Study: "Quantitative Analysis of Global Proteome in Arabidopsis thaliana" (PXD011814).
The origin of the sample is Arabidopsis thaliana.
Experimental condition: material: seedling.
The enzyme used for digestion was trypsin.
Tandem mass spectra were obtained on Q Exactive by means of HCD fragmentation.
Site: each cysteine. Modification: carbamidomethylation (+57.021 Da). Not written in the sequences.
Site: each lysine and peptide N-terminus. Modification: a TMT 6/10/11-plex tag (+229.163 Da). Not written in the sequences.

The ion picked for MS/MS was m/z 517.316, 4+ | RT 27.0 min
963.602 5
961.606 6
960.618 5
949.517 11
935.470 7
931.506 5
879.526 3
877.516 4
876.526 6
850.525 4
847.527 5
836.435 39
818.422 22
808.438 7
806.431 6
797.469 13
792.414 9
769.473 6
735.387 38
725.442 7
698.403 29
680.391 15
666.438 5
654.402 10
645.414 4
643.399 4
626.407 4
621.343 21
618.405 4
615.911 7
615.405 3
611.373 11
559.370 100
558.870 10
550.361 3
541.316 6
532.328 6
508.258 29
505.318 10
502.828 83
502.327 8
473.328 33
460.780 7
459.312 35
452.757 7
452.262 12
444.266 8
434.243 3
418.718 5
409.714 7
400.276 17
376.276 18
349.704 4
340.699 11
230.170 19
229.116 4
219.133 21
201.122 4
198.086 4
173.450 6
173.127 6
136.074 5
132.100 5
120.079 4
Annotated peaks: 559.370 = y6²⁺ | 502.828 = y5²⁺ | 836.435 = b5 | 735.387 = b4 | 459.312 = y4²⁺ | 473.328 = y2 | 508.258 = b2 | 818.422 = b5-H2O | 621.343 = b3 | 230.170 = whole tag | 376.276 = y1 | 797.469 = b10²⁺ | 949.517 = b6 | 615.911 = y7²⁺ | 808.438 = a5 | 532.328 = internal-SSK | 173.127 = internal-IS-CO | 931.506 = b6-H2O | 136.074 = Y immonium | 666.438 = y8²⁺ | 645.414 = internal-ISSK | 229.116 = internal-DL | 201.122 = internal-IS | 550.361 = y6-H2O²⁺
Proposed peptide: YDLNTIISSKPK
Certainty: near certain, 99%
Mods: only the fixed ones
Elemental formula: C86[13C]12H163N18[15N]3O26
Calculated monoisotopic mass: 2065.2392 Da
Backbone bonds with an ion: 9 of 11
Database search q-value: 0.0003
Neutral mass: 2065.235 Da